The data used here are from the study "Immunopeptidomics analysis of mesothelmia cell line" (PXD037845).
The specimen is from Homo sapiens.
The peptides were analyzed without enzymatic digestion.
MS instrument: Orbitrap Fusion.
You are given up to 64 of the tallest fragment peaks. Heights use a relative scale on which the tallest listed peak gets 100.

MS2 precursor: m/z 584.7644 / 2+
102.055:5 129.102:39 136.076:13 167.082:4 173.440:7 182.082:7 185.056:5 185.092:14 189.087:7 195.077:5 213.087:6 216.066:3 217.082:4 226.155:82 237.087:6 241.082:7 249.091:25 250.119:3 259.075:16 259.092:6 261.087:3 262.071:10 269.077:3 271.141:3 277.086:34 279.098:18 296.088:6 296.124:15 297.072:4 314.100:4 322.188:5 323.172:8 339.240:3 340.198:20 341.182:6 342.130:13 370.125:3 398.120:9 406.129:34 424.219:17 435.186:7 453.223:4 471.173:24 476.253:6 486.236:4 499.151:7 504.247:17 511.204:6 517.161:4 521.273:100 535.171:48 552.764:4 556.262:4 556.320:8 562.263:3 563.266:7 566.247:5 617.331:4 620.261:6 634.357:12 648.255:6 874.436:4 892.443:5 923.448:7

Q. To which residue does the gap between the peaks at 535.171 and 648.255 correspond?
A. The step is 113.084; leucine or isoleucine (L/I) has residue mass 113.084 and matches it.

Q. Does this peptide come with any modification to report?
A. Yes, the peptide bears oxidation on M1.

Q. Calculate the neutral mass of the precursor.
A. 1167.514 Da, i.e. (m/z − 1.00728) × 2.

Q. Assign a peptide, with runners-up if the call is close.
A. M[+15.9949]EEEIPKNY - 0.99

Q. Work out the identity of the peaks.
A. 102.06 imm E, 136.08 imm Y, 182.08 y1, 213.09 b2-CH4SO, 226.16 internal PK, 241.08 internal EE-H2O, 249.09 a2, 259.08 b2-H2O, 259.09 internal EE, 277.09 b2, 279.10 y2-NH3, 296.12 y2, 339.24 internal IPK, 340.20 internal PKN, 342.13 b3-CH4SO, 406.13 b3, 424.22 y3, 471.17 b4-CH4SO, 504.25 y4-NH3, 517.16 b4-H2O, 521.27 y4, 535.17 b4, 552.76 precursor-CH4SO(2+), 617.33 y5-NH3, 620.26 a5, 634.36 y5, 648.26 b5, 874.44 y7-H2O, 892.44 y7, 923.45 b8-CH4SO

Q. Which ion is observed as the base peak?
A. The peak at m/z 521.273 is y4: the last 4 residues (PKNY), charge 1+.

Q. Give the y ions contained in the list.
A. y1, y2, y3, y4, y5 and y7.